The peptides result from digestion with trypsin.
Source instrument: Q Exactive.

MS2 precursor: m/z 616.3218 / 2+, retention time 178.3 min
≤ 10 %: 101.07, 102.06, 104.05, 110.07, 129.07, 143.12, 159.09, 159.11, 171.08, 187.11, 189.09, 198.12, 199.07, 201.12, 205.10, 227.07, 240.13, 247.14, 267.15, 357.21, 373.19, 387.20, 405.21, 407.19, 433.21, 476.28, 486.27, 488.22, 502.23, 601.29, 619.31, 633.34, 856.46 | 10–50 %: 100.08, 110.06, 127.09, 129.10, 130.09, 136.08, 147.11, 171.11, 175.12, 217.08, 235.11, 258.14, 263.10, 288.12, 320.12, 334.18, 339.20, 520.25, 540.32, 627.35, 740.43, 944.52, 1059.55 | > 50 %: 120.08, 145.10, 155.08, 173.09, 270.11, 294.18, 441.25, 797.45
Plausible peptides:
1. ATDFGLSVFFK (confidence 99%)
Mods: none | Formula: C60H86N12O16 | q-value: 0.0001 | Neutral mass: 1230.629 Da | Order not shown by the fragments: A1-T2
Labelled peaks: y7+ = 797.45, Imm-F = 120.08, a2+ = 145.10, y3+ = 441.25, b3-H2O+ = 270.11, b2-H2O+ = 155.08, b2+ = 173.09, y2+ = 294.18, int(DF-CO) = 235.11, y1+ = 147.11, y5+ = 627.35, y1-H2O+ = 129.10, y8+ = 944.52, y9+ = 1059.55, b3+ = 288.12, y6+ = 740.43, int(DFG) = 320.12, int(TD) = 217.08, y1-NH3+ = 130.09, y4+ = 540.32, int(DF) = 263.10, int(SVF) = 334.18, int(GLS) = 258.14, int(GL) = 171.11, int(GLS-H2O) = 240.13, int(FG) = 205.10, int(VF) = 247.14, int(LS) = 201.12, int(TD-H2O) = 199.07, int(GLSV) = 357.21, int(TD-CO) = 189.09, int(FGLS) = 405.21, int(SV) = 187.11, int(SV-CO) = 159.11, int(GL-CO) = 143.12, int(DFGL) = 433.21